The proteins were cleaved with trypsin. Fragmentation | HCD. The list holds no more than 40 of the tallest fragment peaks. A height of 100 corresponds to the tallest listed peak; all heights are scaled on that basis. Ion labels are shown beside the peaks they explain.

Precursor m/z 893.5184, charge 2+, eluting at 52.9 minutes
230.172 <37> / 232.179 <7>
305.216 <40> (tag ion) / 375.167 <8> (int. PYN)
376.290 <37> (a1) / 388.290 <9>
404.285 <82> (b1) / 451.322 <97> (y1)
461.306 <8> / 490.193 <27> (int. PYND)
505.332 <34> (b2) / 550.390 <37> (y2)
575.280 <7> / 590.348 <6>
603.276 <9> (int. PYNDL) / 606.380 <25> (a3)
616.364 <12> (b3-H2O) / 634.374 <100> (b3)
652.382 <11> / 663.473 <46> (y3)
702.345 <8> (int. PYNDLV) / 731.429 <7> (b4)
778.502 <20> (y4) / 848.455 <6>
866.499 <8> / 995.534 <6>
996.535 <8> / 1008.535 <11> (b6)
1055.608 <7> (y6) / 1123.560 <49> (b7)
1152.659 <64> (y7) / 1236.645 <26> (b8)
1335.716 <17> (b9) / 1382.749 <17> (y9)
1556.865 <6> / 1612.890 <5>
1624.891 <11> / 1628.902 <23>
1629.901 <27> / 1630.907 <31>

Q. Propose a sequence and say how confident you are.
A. {"(+304.21)-VTEPYNDLVK(+304.21)": 0.99}

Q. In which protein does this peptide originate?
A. Metal transporter CNNM4 (CNNM4, Q6P4Q7), residues 347 to 356.

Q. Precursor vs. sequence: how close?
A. Error +3.0 ppm vs. calculated m/z 893.5157.